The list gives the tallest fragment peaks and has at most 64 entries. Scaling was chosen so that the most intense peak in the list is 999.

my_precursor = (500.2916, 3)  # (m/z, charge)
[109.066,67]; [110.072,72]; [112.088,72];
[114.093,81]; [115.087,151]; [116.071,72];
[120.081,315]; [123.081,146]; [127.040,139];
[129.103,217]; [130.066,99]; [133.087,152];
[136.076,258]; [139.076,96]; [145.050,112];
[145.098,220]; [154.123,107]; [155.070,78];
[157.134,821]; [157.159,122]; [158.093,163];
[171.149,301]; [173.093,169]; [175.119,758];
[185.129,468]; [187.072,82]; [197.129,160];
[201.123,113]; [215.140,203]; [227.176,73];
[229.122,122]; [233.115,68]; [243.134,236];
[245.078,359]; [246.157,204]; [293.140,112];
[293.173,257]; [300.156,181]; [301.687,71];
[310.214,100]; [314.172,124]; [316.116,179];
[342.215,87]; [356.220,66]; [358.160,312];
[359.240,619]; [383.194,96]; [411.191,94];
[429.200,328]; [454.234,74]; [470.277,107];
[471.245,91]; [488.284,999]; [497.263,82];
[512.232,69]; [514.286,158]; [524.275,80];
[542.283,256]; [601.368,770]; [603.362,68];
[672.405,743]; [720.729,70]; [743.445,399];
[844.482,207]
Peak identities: 175.119 is y1, 246.157 is y2, 359.240 is y3, 488.284 is y4, 601.368 is y5, 672.405 is y6, 743.445 is y7, 185.129 is b2, 300.156 is b3, 429.200 is b4, 542.283 is b5, 158.093 is y1-NH3, 342.215 is y3-NH3, 470.277 is y4-H2O, 411.191 is b4-H2O, 524.275 is b5-H2O, 157.134 is a2, 514.286 is a5, 145.098 is TA-CO internal, 173.093 is TA internal, 187.072 is AD internal, 197.129 is LT-H2O internal, 215.140 is LT internal, 227.176 is LL internal, 243.134 is EL internal, 245.078 is DE internal, 314.172 is ALE internal, 316.116 is ADE internal, 356.220 is ELL internal, 358.160 is DEL internal, 471.245 is DELL internal, 112.088 is immonium R-NH3
Match: LADELLTAALELAR
Confidence: 90%
Modifications: none | Bonds covered: 11 of 13 | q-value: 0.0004 | Taxon: Nitrospira moscoviensis | Neutral mass: 1497.853 Da | Order taken from the database: L1-A2, L6-T7

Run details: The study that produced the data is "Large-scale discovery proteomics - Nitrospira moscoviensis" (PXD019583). This sample is of Nitrospira moscoviensis origin. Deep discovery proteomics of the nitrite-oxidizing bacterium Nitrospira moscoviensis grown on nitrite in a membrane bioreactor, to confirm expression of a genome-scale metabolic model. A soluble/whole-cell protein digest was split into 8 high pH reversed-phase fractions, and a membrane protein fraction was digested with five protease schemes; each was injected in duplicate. Sample conditions: strain: M-1; genome: NZ_CP011801.1; material: cells; medium: NOB mineral salts medium with nitrite; setting: membrane bioreactor, steady state; extract: membrane protein fraction (DDM solubilised). Protein digestion was performed with trypsin. The experiment used Q Exactive as its mass spectrometer.